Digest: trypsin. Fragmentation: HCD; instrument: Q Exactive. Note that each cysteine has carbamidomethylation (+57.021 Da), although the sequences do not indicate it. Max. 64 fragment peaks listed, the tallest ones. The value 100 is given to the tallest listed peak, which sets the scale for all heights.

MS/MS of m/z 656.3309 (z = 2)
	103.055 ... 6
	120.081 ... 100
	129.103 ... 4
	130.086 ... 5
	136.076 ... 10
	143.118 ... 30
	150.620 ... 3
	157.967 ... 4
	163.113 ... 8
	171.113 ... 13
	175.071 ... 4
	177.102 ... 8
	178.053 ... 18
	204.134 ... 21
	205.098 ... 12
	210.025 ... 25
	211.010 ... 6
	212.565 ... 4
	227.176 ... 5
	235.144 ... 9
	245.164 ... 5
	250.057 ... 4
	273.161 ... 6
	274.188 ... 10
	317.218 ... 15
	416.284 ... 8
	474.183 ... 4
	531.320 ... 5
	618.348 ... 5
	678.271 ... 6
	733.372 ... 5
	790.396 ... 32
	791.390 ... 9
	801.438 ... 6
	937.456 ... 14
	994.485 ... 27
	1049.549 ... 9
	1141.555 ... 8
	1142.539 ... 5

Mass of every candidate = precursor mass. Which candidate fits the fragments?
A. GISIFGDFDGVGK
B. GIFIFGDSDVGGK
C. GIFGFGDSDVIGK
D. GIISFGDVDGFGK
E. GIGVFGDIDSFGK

C (GIFGFGDSDVIGK). Matched ions (b and y): 3 for A, 4 for B, 11 for C, 3 for D and 3 for E.

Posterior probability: 0.99
Peak assignments: 204.134: y2 +GK, 317.218: y3 +I, 416.284: y4 +V, 531.320: y5 +D, 618.348: y6 +S, 733.372: y7 +D, 790.396: y8 +G, 937.456: y9 +F, 994.485: y10 +G, 1141.555: y11 +F, 171.113: b2 +GI, 129.103: y1-H2O, 130.086: y1-NH3, 143.118: a2, 177.102: internal-FG-CO, 205.098: internal-FG, 120.081: imm F